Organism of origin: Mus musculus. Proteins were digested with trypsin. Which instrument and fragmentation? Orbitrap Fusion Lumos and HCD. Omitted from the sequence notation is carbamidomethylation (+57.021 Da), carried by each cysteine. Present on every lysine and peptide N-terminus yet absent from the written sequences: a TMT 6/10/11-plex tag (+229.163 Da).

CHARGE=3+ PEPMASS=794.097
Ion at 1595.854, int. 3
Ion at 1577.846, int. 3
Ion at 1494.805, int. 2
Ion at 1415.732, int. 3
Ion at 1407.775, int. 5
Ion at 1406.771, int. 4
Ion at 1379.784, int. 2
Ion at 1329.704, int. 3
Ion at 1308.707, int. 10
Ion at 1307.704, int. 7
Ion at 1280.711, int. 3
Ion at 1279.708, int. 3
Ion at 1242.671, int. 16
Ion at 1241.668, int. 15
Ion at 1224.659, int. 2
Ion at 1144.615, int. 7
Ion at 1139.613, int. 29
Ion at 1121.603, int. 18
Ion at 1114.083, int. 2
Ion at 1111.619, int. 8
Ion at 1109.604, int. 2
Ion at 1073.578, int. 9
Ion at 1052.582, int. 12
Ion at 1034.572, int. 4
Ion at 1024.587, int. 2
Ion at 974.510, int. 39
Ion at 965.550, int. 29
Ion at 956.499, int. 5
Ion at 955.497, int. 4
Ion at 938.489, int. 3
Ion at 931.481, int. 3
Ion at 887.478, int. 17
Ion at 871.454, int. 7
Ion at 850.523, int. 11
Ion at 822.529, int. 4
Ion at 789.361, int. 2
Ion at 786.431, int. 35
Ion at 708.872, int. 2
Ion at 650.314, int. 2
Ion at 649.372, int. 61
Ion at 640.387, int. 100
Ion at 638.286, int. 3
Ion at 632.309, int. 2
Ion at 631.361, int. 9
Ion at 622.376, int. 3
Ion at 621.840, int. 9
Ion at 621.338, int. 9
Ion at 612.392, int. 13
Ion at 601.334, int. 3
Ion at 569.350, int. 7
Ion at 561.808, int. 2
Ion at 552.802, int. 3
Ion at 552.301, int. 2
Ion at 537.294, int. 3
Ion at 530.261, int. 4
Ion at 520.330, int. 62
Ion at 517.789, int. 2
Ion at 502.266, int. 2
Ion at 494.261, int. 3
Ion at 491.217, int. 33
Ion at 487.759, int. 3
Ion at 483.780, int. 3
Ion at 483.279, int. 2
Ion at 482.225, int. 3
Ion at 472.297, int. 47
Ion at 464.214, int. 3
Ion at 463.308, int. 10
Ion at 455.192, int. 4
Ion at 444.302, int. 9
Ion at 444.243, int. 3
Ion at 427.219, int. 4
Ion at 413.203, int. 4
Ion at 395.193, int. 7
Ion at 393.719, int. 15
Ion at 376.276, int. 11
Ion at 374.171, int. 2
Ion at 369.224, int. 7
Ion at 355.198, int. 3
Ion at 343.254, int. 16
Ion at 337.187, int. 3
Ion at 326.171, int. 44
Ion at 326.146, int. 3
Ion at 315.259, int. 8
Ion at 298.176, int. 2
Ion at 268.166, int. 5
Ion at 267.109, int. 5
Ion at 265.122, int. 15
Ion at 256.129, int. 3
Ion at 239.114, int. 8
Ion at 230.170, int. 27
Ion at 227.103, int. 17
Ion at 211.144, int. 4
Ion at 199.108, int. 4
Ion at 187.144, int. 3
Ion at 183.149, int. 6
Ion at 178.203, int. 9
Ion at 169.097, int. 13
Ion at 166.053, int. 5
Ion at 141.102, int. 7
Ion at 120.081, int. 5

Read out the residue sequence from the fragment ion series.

A precursor at m/z 794.097 with charge 3+ means a neutral mass of 2379.269 Da.

y series from the C-terminal end, starting value H2O + H+ (19.018):
y1 376.276: +357.258 = K(+229.16)
y2 463.308: +87.032 = S
y3 520.330: +57.022 = G
y4 649.372: +129.042 = E
y5 786.431: +137.059 = H
y6 887.478: +101.047 = T
y7 974.510: +87.032 = S
y8 1073.578: +99.068 = V
y9 1144.615: +71.037 = A
y10 1241.668: +97.053 = P
y12 1415.732: +174.064 = maybe S + S
MH+ - last y ion: 964.54 = a gap that this step does not resolve

b series from the N-terminal end, starting value H+ (1.007):
b1 343.254: +342.247 = L/I with the terminal +229.16
b2 472.297: +129.043 = E
b3 569.350: +97.053 = P
b4 640.387: +71.037 = A
b6 850.523: +210.136 = tentatively L/I + P, order unknown
b7 965.550: +115.027 = D
b8 1052.582: +87.032 = S
b9 1139.613: +87.031 = S
b11 1307.704: +168.091 = tentatively A + P, order unknown
b12 1406.771: +99.067 = V

These steps get as far as LEPA<210.136>DSSPAVSTHEGSK, leaving the gaps open. L stands for leucine or isoleucine, which have the same mass.

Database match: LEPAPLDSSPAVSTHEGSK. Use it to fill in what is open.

210.136 = PL (calculated 210.137)
The whole peptide comes to 2379.269 Da, against 2379.269 measured.

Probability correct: 99%
Identified fragments: 640.387 = b4, 520.330 = y3, 649.372 = y4, 472.297 = b2, 326.171 = int(PLD), 974.510 = y7, 786.431 = y5, 1139.613 = b9, 965.550 = b7, 230.170 = whole tag, 1121.603 = b9-H2O, 227.103 = int(EP), 887.478 = y6, 343.254 = b1, 1242.671 = y10 iso1, 1241.668 = y10, 393.719 = y5++, 169.097 = int(PA), 612.392 = a4, 1052.582 = b8, 850.523 = b6, 376.276 = y1, 1308.707 = b11 iso1, 463.308 = y2, 621.840 = y10++ iso1, 1073.578 = y8, 621.338 = y10++, 631.361 = y4-H2O, 444.302 = a2, 315.259 = a1, 1111.619 = a9, 239.114 = int(TH), 395.193 = int(EPAP), 1307.704 = b11, 1144.615 = y9, 569.350 = b3, 141.102 = int(PA-CO), 183.149 = int(PL-CO), 267.109 = int(HE), 268.166 = int(PAV), 1407.775 = b12 iso1, 956.499 = y7-H2O, 822.529 = a6, 413.203 = int(PLDS), 211.144 = int(PL), 1034.572 = b8-H2O, 199.108 = int(EP-CO), 1406.771 = b12, 256.129 = int(SPA), 622.376 = b4-H2O, 487.759 = y7++, 1280.711 = a11 iso1, 537.294 = y8++, 444.243 = y6++, 1415.732 = y12, 494.261 = int(PAPLD), 326.146 = int(STH), 355.198 = int(SPAV), 1279.708 = a11, 1024.587 = a8